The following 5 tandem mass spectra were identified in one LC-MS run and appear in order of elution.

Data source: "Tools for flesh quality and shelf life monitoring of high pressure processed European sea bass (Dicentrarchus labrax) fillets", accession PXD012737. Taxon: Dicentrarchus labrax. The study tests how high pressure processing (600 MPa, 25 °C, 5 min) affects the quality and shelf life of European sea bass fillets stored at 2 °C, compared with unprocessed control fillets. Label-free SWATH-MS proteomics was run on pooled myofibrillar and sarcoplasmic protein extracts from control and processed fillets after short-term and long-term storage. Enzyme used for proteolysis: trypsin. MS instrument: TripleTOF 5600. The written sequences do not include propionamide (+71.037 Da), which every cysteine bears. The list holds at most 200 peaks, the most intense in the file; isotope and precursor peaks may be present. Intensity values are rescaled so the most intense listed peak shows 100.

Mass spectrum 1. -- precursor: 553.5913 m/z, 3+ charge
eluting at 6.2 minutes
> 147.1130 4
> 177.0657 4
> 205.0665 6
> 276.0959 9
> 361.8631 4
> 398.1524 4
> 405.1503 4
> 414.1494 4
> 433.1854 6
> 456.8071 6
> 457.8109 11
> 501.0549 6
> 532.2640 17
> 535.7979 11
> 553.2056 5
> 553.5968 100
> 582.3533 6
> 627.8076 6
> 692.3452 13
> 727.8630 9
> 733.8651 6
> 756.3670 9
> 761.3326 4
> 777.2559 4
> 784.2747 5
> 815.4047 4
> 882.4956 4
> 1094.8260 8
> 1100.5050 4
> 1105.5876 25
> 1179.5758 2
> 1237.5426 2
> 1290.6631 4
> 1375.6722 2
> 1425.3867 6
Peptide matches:
- M[+15.9949]GAEGDAENWKAVHK (very likely, 90%)
Elemental formula: C70H107N21O24S; Error: +0.1 ppm; Observed mass: 1657.752 Da
Assignments: y1 at 147.1130 | y7 at 882.4956 | y11^2 at 627.8076 | y12^2 at 692.3452 | y13^2 at 727.8630 | y14^2 at 756.3670 | b2 at 205.0665 | b3 at 276.0959 | b4 at 405.1503 | y10-H2O at 1179.5758 | a2 at 177.0657

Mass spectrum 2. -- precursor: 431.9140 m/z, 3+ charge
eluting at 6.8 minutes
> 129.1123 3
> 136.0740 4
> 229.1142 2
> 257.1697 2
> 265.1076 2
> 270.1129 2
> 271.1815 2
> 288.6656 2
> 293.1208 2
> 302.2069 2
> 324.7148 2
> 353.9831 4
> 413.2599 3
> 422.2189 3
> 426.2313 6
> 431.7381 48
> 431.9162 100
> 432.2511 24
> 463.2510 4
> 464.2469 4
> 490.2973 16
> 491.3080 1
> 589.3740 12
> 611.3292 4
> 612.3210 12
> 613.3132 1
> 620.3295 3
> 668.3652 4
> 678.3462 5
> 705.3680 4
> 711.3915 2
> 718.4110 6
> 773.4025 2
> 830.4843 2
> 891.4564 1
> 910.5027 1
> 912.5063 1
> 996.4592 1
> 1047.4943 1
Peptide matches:
- RQKYEVTTLR (very likely, 90%)
Elemental formula: C56H96N18O17; Error: +0.1 ppm; Observed mass: 1292.720 Da
Assignments: y4 at 490.2973 | y5 at 589.3740 | y6 at 718.4110 | b3 at 413.2599 | b4^2 at 288.6656 | b5 at 705.3680 | a1 at 129.1123 | a2 at 257.1697 | prec-NH3^3 at 426.2313 | prec^3 at 431.9162 | imm Y at 136.0740 | prec^3 M+1 at 432.2511

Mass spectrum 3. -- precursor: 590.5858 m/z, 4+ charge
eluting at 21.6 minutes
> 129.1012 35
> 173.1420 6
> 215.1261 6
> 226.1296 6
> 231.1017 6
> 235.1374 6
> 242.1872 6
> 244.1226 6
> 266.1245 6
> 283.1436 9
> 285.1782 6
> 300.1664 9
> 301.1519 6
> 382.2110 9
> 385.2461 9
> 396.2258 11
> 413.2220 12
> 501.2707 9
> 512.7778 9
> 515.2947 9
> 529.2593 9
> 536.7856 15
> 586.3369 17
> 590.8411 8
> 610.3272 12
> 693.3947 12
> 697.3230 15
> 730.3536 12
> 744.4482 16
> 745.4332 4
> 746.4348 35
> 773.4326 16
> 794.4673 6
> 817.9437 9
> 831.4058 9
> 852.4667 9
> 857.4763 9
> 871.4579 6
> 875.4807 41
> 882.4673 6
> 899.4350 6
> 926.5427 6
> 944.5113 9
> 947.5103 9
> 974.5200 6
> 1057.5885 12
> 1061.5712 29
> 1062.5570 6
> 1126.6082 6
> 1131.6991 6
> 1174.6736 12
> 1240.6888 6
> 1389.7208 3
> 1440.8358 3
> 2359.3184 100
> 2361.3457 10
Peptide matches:
- KIGNMTKPTTIISVEGDKVTVK (very likely, 90%)
Elemental formula: C103H183N27O33S; Error: -2.2 ppm; Observed mass: 2358.314 Da
Assignments: y7 at 746.4348 | y8 at 875.4807 | y10 at 1061.5712 | y11 at 1174.6736 | y14^2 at 745.4332 | b2 at 242.1872 | b7 at 773.4326 | b10^2 at 536.7856 | b13^2 at 693.3947 | b20^2 at 1057.5885 | y1-H2O at 129.1012 | y8-H2O at 857.4763 | b4-NH3 at 396.2258 | b8-H2O at 852.4667 | prec-NH3^4 at 586.3369 | prec at 2359.3184 | internal GDK at 301.1519

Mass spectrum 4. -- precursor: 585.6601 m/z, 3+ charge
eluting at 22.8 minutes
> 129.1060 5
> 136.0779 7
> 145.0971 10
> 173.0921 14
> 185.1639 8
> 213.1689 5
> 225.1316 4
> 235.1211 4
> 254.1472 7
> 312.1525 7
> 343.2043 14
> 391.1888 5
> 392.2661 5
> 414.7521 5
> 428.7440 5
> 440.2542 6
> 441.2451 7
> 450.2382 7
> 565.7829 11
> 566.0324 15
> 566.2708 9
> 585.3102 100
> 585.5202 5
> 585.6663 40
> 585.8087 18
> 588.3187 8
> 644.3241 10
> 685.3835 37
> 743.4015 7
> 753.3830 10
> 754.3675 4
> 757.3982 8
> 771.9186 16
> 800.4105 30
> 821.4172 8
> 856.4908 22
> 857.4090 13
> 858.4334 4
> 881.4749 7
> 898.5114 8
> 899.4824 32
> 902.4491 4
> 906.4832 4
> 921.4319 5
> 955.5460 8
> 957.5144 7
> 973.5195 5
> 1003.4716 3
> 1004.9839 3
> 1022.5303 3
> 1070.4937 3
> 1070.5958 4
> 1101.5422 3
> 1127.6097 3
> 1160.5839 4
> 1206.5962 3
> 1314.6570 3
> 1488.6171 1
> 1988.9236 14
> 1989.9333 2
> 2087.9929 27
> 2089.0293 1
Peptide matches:
- IVLKCEVVDPDVQVK (very likely, 90%)
Elemental formula: C78H135N19O24S; Error: -3.6 ppm; Observed mass: 1753.958 Da
Assignments: y6 at 685.3835 | y6^2 at 343.2043 | y7 at 800.4105 | y8 at 899.4824 | y8^2 at 450.2382 | y10 at 1127.6097 | y13^2 at 771.9186 | b7 at 856.4908 | b7^2 at 428.7440 | b8 at 955.5460 | b9 at 1070.5958 | y8-H2O at 881.4749 | y8-H2O^2 at 441.2451 | a2 at 185.1639 | internal VDP at 312.1525

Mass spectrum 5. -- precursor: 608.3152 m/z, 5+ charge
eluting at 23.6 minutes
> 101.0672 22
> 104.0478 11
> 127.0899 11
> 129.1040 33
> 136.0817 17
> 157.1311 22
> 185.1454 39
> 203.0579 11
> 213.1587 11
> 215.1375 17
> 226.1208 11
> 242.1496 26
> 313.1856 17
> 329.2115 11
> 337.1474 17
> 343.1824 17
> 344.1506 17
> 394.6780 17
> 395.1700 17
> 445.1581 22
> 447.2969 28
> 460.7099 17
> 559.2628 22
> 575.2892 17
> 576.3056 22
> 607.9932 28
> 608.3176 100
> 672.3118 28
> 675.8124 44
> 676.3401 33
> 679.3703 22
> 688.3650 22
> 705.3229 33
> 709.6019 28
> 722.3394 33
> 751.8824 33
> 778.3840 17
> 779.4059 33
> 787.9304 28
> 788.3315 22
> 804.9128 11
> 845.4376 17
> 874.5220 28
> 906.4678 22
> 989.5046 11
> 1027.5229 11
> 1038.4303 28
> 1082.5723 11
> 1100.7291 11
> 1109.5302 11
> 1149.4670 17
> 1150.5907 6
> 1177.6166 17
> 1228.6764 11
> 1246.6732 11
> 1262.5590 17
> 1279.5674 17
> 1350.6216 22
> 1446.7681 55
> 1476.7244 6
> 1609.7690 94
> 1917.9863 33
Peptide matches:
- ALQEAHQQTLDDLQAEEDKVNTLTKAK (very likely, 90%)
Elemental formula: C128H213N37O48; Error: +1.1 ppm; Observed mass: 3036.540 Da
Assignments: y4 at 447.2969 | y8 at 874.5220 | y11 at 1246.6732 | y12^2 at 688.3650 | y13 at 1446.7681 | y14^2 at 787.9304 | y17 at 1917.9863 | y26^3 at 989.5046 | b3 at 313.1856 | b7 at 778.3840 | b12 at 1350.6216 | b12^2 at 675.8124 | y2-NH3^2 at 101.0672 | y3-NH3 at 329.2115 | y11-H2O at 1228.6764 | y12-H2O^2 at 679.3703 | y14-NH3^2 at 779.4059 | a2 at 157.1311 | internal AEED at 445.1581